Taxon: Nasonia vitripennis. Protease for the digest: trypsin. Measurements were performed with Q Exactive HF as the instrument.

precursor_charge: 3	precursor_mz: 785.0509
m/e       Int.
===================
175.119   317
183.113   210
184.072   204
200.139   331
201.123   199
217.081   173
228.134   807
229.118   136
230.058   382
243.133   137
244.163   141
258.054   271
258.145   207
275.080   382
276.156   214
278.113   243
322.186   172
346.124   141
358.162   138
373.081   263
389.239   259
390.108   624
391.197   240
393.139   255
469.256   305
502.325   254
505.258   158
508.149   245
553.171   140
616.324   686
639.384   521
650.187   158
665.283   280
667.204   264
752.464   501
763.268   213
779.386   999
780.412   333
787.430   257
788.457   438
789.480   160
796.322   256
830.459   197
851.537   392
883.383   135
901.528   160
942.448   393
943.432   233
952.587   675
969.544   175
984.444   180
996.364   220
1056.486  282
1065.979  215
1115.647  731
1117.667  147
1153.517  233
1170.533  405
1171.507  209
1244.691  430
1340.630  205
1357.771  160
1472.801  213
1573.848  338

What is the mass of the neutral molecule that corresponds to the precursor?
2352.131 Da; that is (m/z − 1.00728) times 3.

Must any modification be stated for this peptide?
Yes. Modification(s): carbamidomethylation on C1.

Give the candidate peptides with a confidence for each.
C(+57.02)NDYNITDLEYTVLHLIEK
Posterior probability: 99%
Not ruled out: none close

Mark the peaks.
y2 +EK at 276.156, y3 +I at 389.239, y4 +L at 502.325, y5 +H at 639.384, y6 +L at 752.464, y7 +V at 851.537, y8 +T at 952.587, y9 +Y at 1115.647, y10 +E at 1244.691, y11 +L at 1357.771, y12 +D at 1472.801, y13 +T at 1573.848, y13++ at 787.430, b2 +C(+57.02)N at 275.080, b3 +D at 390.108, b4 +Y at 553.171, b8 at 996.364, y2-H2O at 258.145, b2-NH3 at 258.054, b3-NH3 at 373.081, b5-NH3 at 650.187, b6-NH3 at 763.268, internal TV-H2O at 183.113, internal NI-CO at 200.139, internal TV at 201.123, internal TD at 217.081, internal NI at 228.134, internal DL at 229.118, internal LE at 243.133, internal YN at 278.113, internal DLE at 358.162, internal YNI at 391.197, internal NDY at 393.139

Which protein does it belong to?
non-specific serine/threonine protein kinase (A0A7M7T6N7), residues 7659 to 7677; the same sequence is also encoded elsewhere (other genes: 9).

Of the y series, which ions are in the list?
y2, y3, y4, y5, y6, y7, y8, y9, y10, y11, y12 and y13.

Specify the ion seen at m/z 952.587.
m/z: 952.587 | Ion: y8 | Description: the last 8 residues (TVLHLIEK), charge 1+